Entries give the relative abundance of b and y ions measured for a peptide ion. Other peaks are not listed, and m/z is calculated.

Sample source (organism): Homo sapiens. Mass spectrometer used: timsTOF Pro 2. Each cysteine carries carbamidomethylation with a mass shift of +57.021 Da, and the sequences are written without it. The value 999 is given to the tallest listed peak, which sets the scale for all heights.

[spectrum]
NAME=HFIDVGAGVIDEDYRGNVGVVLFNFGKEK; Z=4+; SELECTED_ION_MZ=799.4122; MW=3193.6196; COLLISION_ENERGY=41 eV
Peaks
285.135[767] = b2
370.690[813] = b7(2+)
398.219[573] = b3
399.201[627] = b8(2+)
404.250[767] = y3
435.229[635] = y7(2+)
448.735[899] = b9(2+)
461.272[155] = y4
491.771[697] = y8(2+)
505.277[519] = b10(2+)
513.246[434] = b4
541.306[759] = y9(2+)
590.840[581] = y10(2+)
608.340[635] = y5
612.314[743] = b5
668.885[457] = y12(2+)
669.336[395] = b6
722.383[999] = y6
740.373[666] = b7
797.394[899] = b8
832.468[387] = y15(2+)
844.407[627] = b15(2+)
869.452[713] = y7
896.462[767] = b9
929.940[775] = b17(2+)
971.513[604] = y17(2+)
979.474[581] = b18(2+)
982.536[775] = y8
1007.984[720] = b19(2+)
1009.547[139] = b10
1036.034[573] = y18(2+)
1057.519[573] = b20(2+)
1081.604[426] = y9
1093.547[511] = y19(2+)
1107.053[480] = b21(2+)
1124.573[472] = b11
1150.089[395] = y20(2+)
1163.595[519] = b22(2+)
1180.672[170] = y10
1199.624[449] = y21(2+)
1228.134[581] = y22(2+)
1237.129[287] = b23(2+)
1237.694[519] = y11
1263.653[681] = y23(2+)
1292.164[77] = y24(2+)
1336.762[341] = y12
1368.643[256] = b13
1507.827[240] = y14

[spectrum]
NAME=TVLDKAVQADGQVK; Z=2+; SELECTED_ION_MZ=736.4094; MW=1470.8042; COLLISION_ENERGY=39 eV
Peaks
429.234[532] = b4
546.288[622] = y5
557.329[549] = b5
617.325[672] = y6
628.366[418] = b6
727.435[999] = b7
745.384[540] = y7
844.452[172] = y8
855.493[540] = b8
915.489[876] = y9
926.531[410] = b9
1041.557[704] = b10
1043.584[369] = y10
1158.611[410] = y11
1271.695[500] = y12
1325.706[229] = b13

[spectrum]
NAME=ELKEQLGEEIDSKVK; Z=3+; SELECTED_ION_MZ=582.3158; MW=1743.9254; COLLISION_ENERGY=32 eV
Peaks
246.181[728] = y2
371.229[652] = b3
374.276[550] = y3
409.735[999] = y7(2+)
461.308[483] = y4
464.243[626] = b8(2+)
500.271[364] = b4
502.767[974] = y9(2+)
559.309[762] = y10(2+)
576.335[390] = y5
628.330[440] = b5
686.336[457] = b12(2+)
689.419[313] = y6
741.414[728] = b6
751.907[593] = y13(2+)
798.436[296] = b7
808.449[533] = y14(2+)
818.462[584] = y7
927.478[381] = b8
947.504[940] = y8
1004.526[787] = y9
1056.521[457] = b9
1245.668[135] = y11

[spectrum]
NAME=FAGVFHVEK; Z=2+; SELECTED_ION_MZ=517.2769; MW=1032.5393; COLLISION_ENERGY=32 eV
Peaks
219.113[55] = b2
276.134[139] = b3
276.155[26] = y2
375.203[24] = b4
375.224[31] = y3
512.283[331] = y4
522.271[36] = b5
659.330[104] = b6
659.351[438] = y5
758.398[60] = b7
758.420[108] = y6
815.441[999] = y7
886.478[638] = y8
887.441[69] = b8

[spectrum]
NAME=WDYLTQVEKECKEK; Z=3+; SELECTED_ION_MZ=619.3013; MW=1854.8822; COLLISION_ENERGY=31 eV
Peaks
302.114[490] = b2
475.734[707] = y7(2+)
525.268[739] = y8(2+)
564.281[540] = y4
578.261[161] = b4
589.298[652] = y9(2+)
639.822[875] = y10(2+)
693.324[329] = y5
696.364[540] = y11(2+)
777.895[999] = y12(2+)
821.419[205] = y6
835.409[682] = y13(2+)
855.396[397] = b13(2+)
950.461[447] = y7
1049.530[298] = y8
1177.588[348] = y9
1278.636[174] = y10

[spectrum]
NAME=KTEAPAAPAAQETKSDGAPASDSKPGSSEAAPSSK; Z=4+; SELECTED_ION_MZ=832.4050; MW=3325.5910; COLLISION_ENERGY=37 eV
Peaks
418.230[990] = y4
430.230[912] = b4
489.267[973] = y5
560.304[739] = y6
573.293[400] = y12(2+)
598.320[200] = b6
616.810[504] = y13(2+)
741.383[739] = b15(2+)
766.409[304] = b8
798.897[556] = b16(2+)
801.884[869] = y17(2+)
837.446[443] = b9
862.926[999] = b18(2+)
863.411[860] = y9
865.913[617] = y19(2+)
920.432[730] = y10
966.943[521] = y21(2+)
1017.485[808] = y11
1036.542[287] = b11
1081.514[556] = y23(2+)
1091.517[391] = b23(2+)
1155.564[400] = b24(2+)

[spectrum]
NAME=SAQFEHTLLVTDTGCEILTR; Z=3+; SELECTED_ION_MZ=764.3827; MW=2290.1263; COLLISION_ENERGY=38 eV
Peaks
287.135[182] = b3
389.251[162] = y3
434.203[270] = b4
457.722[419] = b8(2+)
475.242[377] = y8(2+)
502.335[253] = y4
514.264[999] = b9(2+)
563.798[315] = b10(2+)
614.322[315] = b11(2+)
631.377[489] = y5
700.305[174] = b6
750.870[270] = b14(2+)
791.408[195] = y6
801.353[245] = b7
848.429[493] = y7
914.437[253] = b8
929.472[79] = y16(2+)
949.477[37] = y8
1027.521[377] = b9
1059.015[315] = b19(2+)
1064.504[145] = y9
1067.036[510] = y18(2+)
1126.589[253] = b10
1165.552[232] = y10
1227.637[95] = b11
1264.620[95] = y11
1377.704[278] = y12
1443.711[191] = b13
1660.764[95] = b15

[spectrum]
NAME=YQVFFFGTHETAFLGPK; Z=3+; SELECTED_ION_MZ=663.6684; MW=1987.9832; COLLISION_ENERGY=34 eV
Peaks
244.166[581] = y2
292.129[999] = b2
301.187[410] = y3
391.198[639] = b3
414.271[483] = y4
550.790[991] = y10(2+)
579.301[884] = y11(2+)
652.835[672] = y12(2+)
726.370[941] = y13(2+)
733.424[540] = y7
799.904[500] = y14(2+)
849.438[467] = y15(2+)
862.467[491] = y8
913.467[688] = y16(2+)
999.526[491] = y9
1157.595[172] = y11

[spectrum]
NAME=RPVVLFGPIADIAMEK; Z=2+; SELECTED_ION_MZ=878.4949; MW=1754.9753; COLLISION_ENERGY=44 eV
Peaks
276.155[804] = y2
407.196[850] = y3
478.233[953] = y4
591.317[471] = y5
712.450[999] = b6
769.472[390] = b7
777.381[723] = y7
979.609[562] = b9
987.518[390] = y9
1044.539[597] = y10
1050.646[413] = b10
1165.673[539] = b11
1304.692[436] = y12
1349.794[678] = b13
1403.760[115] = y13
1480.834[551] = b14

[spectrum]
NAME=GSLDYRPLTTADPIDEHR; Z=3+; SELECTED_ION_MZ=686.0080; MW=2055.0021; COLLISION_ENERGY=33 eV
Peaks
258.145[553] = b3
312.178[230] = y2
373.172[435] = b4
383.696[999] = y6(2+)
441.209[625] = y7(2+)
441.220[394] = y3
476.728[507] = y8(2+)
502.264[261] = b9(2+)
527.252[302] = y9(2+)
536.235[364] = b5
552.788[451] = b10(2+)
556.247[410] = y4
588.306[922] = b11(2+)
645.820[466] = b12(2+)
669.331[425] = y5
682.844[994] = y12(2+)
692.336[46] = b6
694.346[312] = b13(2+)
760.894[328] = y13(2+)
766.384[789] = y6
789.389[282] = b7
842.426[507] = y14(2+)
881.411[610] = y7
899.940[630] = y15(2+)
902.473[215] = b8
941.453[379] = b17(2+)
952.448[92] = y8
956.482[384] = y16(2+)
1003.521[179] = b9
1053.496[184] = y9
1104.568[128] = b10
1154.544[343] = y10
1175.605[241] = b11
1267.628[451] = y11
1290.632[451] = b12
1364.680[179] = y12

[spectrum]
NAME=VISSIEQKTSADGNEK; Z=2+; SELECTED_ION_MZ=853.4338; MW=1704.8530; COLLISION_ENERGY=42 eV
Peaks
276.155[881] = y2
387.224[808] = b4
447.220[818] = y4
629.350[999] = b6
633.284[118] = y6
720.316[917] = y7
757.409[363] = b7
821.364[581] = y8
885.504[227] = b8
949.458[454] = y9
986.552[490] = b9
1077.517[581] = y10
1206.560[436] = y11
1259.648[200] = b12
1493.708[354] = y14

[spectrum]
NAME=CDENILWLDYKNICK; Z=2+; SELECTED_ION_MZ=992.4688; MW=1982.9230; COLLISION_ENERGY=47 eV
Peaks
276.065[522] = b2
307.143[568] = y2
405.107[588] = b3
420.228[738] = y3
519.150[509] = b4
534.270[600] = y4
632.234[881] = b5
662.365[653] = y5
745.319[999] = b6
825.429[973] = y6
931.398[450] = b7
940.456[242] = y7
1044.482[379] = b8
1053.540[170] = y8
1159.509[405] = b9
1239.619[699] = y9
1352.703[131] = y10
1465.787[287] = y11
1677.794[209] = b13